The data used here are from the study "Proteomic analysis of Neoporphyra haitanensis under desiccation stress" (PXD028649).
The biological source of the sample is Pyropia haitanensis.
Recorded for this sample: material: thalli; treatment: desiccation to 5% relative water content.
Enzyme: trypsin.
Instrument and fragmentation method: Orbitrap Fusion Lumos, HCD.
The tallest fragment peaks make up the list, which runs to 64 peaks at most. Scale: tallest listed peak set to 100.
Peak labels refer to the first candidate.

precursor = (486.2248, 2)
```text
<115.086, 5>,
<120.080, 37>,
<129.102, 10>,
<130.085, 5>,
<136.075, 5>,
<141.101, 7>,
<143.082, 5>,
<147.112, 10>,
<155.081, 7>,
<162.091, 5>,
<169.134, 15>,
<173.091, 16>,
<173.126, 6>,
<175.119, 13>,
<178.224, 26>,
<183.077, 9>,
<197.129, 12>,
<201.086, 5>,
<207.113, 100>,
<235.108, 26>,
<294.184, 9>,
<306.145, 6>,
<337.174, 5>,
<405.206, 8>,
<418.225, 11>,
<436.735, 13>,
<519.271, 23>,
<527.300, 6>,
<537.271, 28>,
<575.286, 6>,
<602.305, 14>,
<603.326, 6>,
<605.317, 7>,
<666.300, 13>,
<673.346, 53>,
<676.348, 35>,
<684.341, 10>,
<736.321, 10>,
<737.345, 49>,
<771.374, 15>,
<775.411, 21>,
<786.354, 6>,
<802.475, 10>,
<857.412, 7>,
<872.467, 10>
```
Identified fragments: 175.119 [y1 +R]; 418.225 [y3 +GW]; 519.271 [y4 +T]; 666.300 [y5 +M[Oxidation]]; 737.345 [y6 +A]; 235.108 [b2 +SF]; 306.145 [b3 +A]; 602.305 [y5-CH4SO]; 673.346 [y6-CH4SO]; 207.113 [a2]; 120.080 [F immonium]
Interpretation: SFAM[Oxidation]TGWR (99%)
Mods: oxidation on M4; Chemical formula: C43H62N12O12S; Bond coverage: 5 of 7; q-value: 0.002